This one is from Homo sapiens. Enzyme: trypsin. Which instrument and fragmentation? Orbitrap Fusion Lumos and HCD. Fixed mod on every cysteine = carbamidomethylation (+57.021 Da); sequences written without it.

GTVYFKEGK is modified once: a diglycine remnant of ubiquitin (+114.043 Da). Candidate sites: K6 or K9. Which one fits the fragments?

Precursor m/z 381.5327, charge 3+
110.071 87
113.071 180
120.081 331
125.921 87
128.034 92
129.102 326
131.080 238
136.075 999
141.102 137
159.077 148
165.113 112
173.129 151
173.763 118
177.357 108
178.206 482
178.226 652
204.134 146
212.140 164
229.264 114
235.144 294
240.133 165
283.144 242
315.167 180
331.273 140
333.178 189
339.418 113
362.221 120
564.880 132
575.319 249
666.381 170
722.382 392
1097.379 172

The answer is K6, corresponding to GTVYFK[GG]EGK. Putting the modification on K6 matches y2 at 204.134 and y3 at 333.178; putting it on K9 does not.

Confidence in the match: firm, 99%
Peak assignments: 136.075 (imm Y), 722.382 (y5), 120.081 (imm F), 129.102 (y1-H2O), 575.319 (y4), 131.080 (a2), 333.178 (y3), 315.167 (y3-H2O), 240.133 (b3-H2O), 159.077 (b2), 204.134 (y2)